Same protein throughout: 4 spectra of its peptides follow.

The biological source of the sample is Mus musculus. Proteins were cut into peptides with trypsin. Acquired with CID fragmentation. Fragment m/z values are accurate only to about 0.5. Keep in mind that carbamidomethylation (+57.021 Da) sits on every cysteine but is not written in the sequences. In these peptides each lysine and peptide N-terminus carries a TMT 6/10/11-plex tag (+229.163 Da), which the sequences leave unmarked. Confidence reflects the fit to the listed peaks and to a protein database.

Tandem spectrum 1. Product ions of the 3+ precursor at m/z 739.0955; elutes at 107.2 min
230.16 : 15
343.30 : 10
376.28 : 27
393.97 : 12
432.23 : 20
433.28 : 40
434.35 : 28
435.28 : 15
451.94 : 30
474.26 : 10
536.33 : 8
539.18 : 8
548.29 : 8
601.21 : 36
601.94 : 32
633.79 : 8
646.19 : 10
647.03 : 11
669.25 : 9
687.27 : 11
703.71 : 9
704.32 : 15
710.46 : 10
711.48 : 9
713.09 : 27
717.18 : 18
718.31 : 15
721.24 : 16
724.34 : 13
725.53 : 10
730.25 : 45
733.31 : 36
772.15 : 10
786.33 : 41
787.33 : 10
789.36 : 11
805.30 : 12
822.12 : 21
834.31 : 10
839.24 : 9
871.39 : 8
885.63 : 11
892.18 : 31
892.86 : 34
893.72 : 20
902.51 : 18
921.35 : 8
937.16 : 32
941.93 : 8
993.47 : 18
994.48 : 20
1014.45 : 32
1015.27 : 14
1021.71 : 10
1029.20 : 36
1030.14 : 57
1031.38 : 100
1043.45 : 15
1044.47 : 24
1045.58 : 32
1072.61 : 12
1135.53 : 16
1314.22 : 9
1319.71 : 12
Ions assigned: 432.23 -> y3 +PCR, 789.36 -> y4 +K, 902.51 -> y5 +L, 451.94 -> y5^2, 1031.38 -> y6 +E, 601.21 -> y8^2 +GI, 822.12 -> y12^2, 871.39 -> y13^2 +V, 937.16 -> y14^2 +M, 343.30 -> b1 +L, 474.26 -> b2 +M, 687.27 -> b4 +VN, 786.33 -> b5 +V, 1014.45 -> b7 +VE, 536.33 -> b8^2 +G, 892.86 -> b12^2, 669.25 -> b4-18, 733.31 -> parent-18^3, 787.33 -> b5 isotope, 1015.27 -> b7 isotope
Matches:
1) LMVNVVEGIELKPCR [very strong]

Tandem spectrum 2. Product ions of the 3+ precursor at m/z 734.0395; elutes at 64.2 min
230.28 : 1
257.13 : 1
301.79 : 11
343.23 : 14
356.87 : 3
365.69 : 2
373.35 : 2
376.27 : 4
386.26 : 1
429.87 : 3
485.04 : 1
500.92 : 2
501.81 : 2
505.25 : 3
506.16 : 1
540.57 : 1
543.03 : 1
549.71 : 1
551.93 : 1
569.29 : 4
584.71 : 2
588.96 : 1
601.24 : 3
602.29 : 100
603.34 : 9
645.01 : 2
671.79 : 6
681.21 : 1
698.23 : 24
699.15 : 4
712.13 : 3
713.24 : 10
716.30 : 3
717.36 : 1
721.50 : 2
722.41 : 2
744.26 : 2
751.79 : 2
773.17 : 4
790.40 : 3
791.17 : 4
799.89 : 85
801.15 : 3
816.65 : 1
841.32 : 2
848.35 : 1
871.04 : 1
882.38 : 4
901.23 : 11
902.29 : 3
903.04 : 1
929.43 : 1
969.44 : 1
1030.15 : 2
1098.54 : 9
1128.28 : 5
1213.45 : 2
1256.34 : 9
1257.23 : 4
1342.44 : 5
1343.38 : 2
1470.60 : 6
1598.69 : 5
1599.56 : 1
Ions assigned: 376.27 -> y1 +K, 505.25 -> y2 +E, 602.29 -> y3 +P, 301.79 -> y3^2, 429.87 -> y5^2 +QQ, 343.23 -> b1 +L, 569.29 -> b3 +PE, 698.23 -> b4 +E, 882.38 -> b6 +PS, 1098.54 -> b8 +SE, 1213.45 -> b9 +D, 1342.44 -> b10 +E, 671.79 -> b10^2, 1470.60 -> b11 +Q, 1598.69 -> b12 +Q, 799.89 -> b12^2, 713.24 -> y4-17, 506.16 -> y2 isotope, 603.34 -> y3 isotope, 699.15 -> b4 isotope, 1343.38 -> b10 isotope, 1599.56 -> b12 isotope
Matches:
1) LPEEPSSEDEQQPEK [very strong]

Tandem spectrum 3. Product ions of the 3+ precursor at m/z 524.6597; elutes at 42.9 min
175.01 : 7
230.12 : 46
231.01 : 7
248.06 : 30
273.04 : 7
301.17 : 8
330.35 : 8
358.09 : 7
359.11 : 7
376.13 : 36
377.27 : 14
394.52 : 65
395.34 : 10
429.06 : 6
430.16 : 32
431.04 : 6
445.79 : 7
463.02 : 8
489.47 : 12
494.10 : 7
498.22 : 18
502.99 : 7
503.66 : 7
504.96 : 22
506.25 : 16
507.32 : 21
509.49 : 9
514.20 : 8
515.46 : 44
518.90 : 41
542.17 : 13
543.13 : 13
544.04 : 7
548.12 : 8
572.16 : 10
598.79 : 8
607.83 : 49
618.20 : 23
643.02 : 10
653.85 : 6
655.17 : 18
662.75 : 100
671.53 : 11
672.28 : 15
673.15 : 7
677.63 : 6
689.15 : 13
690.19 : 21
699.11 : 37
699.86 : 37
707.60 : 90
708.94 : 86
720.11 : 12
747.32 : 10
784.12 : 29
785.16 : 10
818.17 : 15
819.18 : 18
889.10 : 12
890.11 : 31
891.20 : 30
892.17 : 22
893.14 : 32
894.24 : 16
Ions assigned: 376.13 -> y1 +K, 394.52 -> y4^2 +QQR, 515.46 -> y6^2 +LE, 572.16 -> y7^2 +L, 607.83 -> y8^2 +A, 429.06 -> b2 +QA, 542.17 -> b3 +L, 655.17 -> b4 +L, 784.12 -> b5 +E, 359.11 -> y1-17, 598.79 -> b8^2 or y8-18^2, 785.16 -> b5 isotope
Matches:
1) QALLEQQRK [very strong]

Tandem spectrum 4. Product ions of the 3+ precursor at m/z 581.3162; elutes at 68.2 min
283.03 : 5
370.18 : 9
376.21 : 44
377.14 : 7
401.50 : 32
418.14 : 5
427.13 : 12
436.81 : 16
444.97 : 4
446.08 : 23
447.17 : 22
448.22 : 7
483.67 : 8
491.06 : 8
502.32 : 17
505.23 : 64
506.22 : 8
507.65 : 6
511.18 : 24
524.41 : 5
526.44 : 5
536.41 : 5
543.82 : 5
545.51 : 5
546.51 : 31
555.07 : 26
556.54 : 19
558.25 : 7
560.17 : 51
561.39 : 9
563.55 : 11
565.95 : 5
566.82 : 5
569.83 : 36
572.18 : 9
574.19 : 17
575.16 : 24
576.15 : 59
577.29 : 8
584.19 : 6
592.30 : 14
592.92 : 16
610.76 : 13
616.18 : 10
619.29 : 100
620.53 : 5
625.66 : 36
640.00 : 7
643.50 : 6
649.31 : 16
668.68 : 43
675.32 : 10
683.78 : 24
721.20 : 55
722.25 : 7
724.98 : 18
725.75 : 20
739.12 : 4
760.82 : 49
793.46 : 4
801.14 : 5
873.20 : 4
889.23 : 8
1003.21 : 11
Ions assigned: 376.21 -> y1 +K, 505.23 -> y2 +E, 576.15 -> y3 +A, 427.13 -> y5^2 +NY, 511.18 -> y7^2 +PA, 574.19 -> b3 +TGW, 721.20 -> b4 +F, 889.23 -> b6 +PA, 619.29 -> b9^2 +NYA, 683.78 -> b10^2 +E, 558.25 -> y3-18, 418.14 -> y5-18^2, 370.18 -> y4^2 or b2-18, 502.32 -> b7^2 or y7-18^2, 377.14 -> y1 isotope, 506.22 -> y2 isotope, 577.29 -> y3 isotope
Matches:
1) TGWFPANYAEK [very strong]

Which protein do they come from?
Intersectin-1 (Itsn1, Q9Z0R4).